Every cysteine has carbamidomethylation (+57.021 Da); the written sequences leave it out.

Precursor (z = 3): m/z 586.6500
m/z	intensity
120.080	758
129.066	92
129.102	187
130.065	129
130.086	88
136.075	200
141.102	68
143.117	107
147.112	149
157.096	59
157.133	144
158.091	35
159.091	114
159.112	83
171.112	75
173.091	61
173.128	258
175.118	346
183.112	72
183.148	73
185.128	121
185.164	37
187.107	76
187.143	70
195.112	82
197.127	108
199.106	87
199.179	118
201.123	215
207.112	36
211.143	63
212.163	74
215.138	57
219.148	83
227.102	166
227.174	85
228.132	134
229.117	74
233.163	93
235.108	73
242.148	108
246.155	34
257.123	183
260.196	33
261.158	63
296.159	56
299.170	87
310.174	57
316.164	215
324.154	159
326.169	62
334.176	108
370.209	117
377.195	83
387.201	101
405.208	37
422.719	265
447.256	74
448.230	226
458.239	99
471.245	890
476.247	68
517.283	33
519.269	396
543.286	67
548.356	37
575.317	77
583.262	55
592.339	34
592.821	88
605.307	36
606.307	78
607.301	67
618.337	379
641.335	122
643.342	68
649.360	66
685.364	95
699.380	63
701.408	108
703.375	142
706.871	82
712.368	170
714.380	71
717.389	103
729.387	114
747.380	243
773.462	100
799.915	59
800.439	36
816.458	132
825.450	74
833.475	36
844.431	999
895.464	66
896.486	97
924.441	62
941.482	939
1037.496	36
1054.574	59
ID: VSFLGAQLPPEVAAMAR at M+1, high
PTMs: none | Chemical formula: C79H129N21O22S | Monoisotopic mass: 1755.9342 Da | Matched intensity: 64% | Backbone bonds with an ion: 14 of 16 | Protein match: COMM domain-containing protein 5 (COMMD5, Q9GZQ3) | Observed mass: 1756.928 Da (M+1 peak)
Fragment annotation:
844.431,y8
941.482,y9
471.245,y9(2+)
120.080,immonium F
519.269,y5
618.337,y6
175.118,y1
422.719,y8(2+)
747.380,y7
448.230,y4
316.164,b3-H2O
201.123,internal EV-CO
257.123,internal GAQ
227.102,internal PE
324.154,internal PPE
703.375,b7
816.458,b8
370.209,internal LGAQ
334.176,b3
242.148,internal QL
143.117,internal LG-CO
896.486,b9-NH3
685.364,b7-H2O
233.163,internal FL-CO
129.066,internal GA
199.106,internal PE-CO
377.195,y3
159.112,a2
195.112,internal PP
575.317,b6
187.107,b2
171.112,internal LG
447.256,b4
229.117,internal EV
183.148,internal LP-CO
235.108,internal SF
211.143,internal LP
261.158,internal FL
326.169,internal PEV
1054.574,y10
207.112,internal SF-CO
158.091,y1-NH3
246.155,y2

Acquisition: The sample comes from Homo sapiens. Experimental condition: run type: fraction series; strain: HEK293; material: cells; dose: 1 mg peptide; fraction: 03. The protease here was trypsin. Fragmentation used: HCD.